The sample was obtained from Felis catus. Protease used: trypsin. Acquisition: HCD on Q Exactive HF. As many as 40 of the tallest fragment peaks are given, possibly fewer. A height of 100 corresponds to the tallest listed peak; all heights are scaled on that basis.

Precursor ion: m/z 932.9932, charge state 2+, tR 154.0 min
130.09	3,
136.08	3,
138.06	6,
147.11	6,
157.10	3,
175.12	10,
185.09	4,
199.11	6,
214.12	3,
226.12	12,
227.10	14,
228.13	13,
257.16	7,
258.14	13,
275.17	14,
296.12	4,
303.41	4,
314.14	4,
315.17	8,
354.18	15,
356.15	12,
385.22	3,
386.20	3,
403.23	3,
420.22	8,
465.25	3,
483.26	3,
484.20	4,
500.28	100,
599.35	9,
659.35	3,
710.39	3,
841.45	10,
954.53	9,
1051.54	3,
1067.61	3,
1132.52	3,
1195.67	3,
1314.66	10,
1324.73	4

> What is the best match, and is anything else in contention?
  LNSPEEGALLNQVPQQK - 0.99

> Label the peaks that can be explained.
- y1+, 147.11
- y2+, 275.17
- y3+, 403.23
- y4+, 500.28
- y5+, 599.35
- y7+, 841.45
- y8+, 954.53
- y9+, 1067.61
- y11+, 1195.67
- y12+, 1324.73
- b2+, 228.13
- b3+, 315.17
- y1-NH3+, 130.09
- y2-H2O+, 257.16
- y2-NH3+, 258.14
- y3-H2O+, 385.22
- y3-NH3+, 386.20
- y4-NH3+, 483.26
- y6-NH3+, 710.39
- int(SP-CO), 157.10
- int(SP), 185.09
- int(PE-CO), 199.11
- int(PQ), 226.12
- int(PE), 227.10
- int(SPE-H2O), 296.12
- int(SPE), 314.14
- int(PQQ), 354.18
- int(PEEGA), 484.20